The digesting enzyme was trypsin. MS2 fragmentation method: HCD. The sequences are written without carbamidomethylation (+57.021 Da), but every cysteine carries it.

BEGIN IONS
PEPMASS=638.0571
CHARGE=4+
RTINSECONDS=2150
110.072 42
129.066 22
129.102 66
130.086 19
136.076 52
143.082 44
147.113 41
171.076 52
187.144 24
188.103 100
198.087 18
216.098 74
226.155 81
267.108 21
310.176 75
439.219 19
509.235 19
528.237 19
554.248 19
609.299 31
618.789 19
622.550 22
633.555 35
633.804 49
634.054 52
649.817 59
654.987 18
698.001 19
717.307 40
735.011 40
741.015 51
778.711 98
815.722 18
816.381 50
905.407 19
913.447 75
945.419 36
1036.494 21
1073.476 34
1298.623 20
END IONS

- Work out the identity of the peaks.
  147.113: y1, 310.176: y2, 439.219: y3, 554.248: y4, 717.307: y5, 816.381: y6, 945.419: y7, 1073.476: y8, 1298.623: y10, 649.817: y10++, 913.447: y15++, 609.299: y15+++, 654.987: y16+++, 698.001: y17+++, 741.015: y18+++, 778.711: y19+++, 216.098: b2, 129.102: y1-H2O, 130.086: y1-NH3, 528.237: y8-H2O++, 198.087: b2-H2O, 188.103: a2, 633.555: precursor-H2O++++, 633.804: precursor-NH3++++, 226.155: internal PK, 267.108: internal EH, 509.235: internal LEEH, 110.072: Imm-H, 136.076: Imm-Y, 634.054: precursor-NH3++++ 13C

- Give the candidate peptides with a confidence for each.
  NTLEEHPETSLPKQEVYDEYK
How sure: 99%

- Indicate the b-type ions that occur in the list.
  b2.

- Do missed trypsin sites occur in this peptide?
  The missed-cleavage count is 1, with no cut after K13.

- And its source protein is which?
  DNA-binding protein RFX7 (RFX7, Q2KHR2), residues 114 to 134.

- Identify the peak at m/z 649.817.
  m/z 649.817 is identified as y10++, representing the last 10 residues (PKQEVYDEYK), charge 2+.